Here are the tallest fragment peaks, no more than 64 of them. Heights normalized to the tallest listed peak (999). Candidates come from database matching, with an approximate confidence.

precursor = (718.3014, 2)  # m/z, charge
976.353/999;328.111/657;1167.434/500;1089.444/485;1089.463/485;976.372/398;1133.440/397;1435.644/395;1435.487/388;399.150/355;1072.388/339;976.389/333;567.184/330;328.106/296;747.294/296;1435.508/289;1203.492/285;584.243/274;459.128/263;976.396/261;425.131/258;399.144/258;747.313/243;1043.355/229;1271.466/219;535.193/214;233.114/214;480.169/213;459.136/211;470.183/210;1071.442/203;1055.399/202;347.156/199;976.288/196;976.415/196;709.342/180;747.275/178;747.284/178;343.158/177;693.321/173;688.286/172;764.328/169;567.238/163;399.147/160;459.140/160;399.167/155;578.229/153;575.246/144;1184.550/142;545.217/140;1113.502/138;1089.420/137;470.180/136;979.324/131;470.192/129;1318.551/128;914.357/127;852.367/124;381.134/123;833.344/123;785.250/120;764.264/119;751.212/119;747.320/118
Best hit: DPDAANYNDINDV
Confidence in the match: very high, 99%
Alternative assignments: none in contention
Elemental formula: C59H86N16O26
Monoisotopic mass: 1434.5899 Da
Precursor error: -1.2 ppm
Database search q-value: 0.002
Protein match: Inorganic pyrophosphatase (PPA1, Q15181)
Organism: Homo sapiens
Order not fixed by the main ion series: D1-D3, N8-D9, D12-V13
Fragment matches:
976.353/999 ?;328.111/657 b3;1167.434/500 ?;1089.444/485 b10;1089.463/485 ?;976.372/398 b9;1133.440/397 ?;1435.644/395 ?;1435.487/388 ?;399.150/355 b4;1072.388/339 ?;976.389/333 ?;567.184/330 ?;328.106/296 ?;747.294/296 b7;1435.508/289 ?;1203.492/285 b11;584.243/274 ?;459.128/263 ?;976.396/261 ?;425.131/258 ?;399.144/258 ?;747.313/243 ?;1043.355/229 ?;1271.466/219 ?;535.193/214 ?;233.114/214 y2;480.169/213 ?;459.136/211 ?;470.183/210 ?;1071.442/203 b10-H2O;1055.399/202 ?;347.156/199 y3;976.288/196 ?;976.415/196 ?;709.342/180 ?;747.275/178 ?;747.284/178 ?;343.158/177 ?;693.321/173 ?;688.286/172 ?;764.328/169 ?;567.238/163 ?;399.147/160 ?;459.140/160 ?;399.167/155 ?;578.229/153 ?;575.246/144 ?;1184.550/142 ?;545.217/140 ?;1113.502/138 ?;1089.420/137 ?;470.180/136 ?;979.324/131 ?;470.192/129 b5;1318.551/128 ?;914.357/127 ?;852.367/124 y7;381.134/123 b4-H2O;833.344/123 ?;785.250/120 ?;764.264/119 ?;751.212/119 ?;747.320/118 ?

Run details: Species of origin: Homo sapiens. The peptides under study were measured in the absence of a protease digestion step. These spectra were measured on TripleTOF 5600.